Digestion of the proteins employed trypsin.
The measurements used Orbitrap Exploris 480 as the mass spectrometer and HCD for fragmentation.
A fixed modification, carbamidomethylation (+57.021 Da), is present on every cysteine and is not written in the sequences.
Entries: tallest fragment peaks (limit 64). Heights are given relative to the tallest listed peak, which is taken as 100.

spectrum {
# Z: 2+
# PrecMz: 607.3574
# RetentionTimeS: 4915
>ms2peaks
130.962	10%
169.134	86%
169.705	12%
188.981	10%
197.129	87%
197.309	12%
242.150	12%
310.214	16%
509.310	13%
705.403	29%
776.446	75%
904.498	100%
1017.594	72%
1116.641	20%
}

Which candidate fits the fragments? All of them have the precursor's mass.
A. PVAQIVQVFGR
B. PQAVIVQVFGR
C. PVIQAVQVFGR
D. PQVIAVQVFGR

PVIQAVQVFGR, option C.

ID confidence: firm
Fragment annotation: {"169.13": "a2", "197.13": "b2", "242.15": "int(IQ)", "310.21": "b3", "509.31": "b5", "705.40": "y6", "776.45": "y7", "904.50": "y8", "1017.59": "y9", "1116.64": "y10"}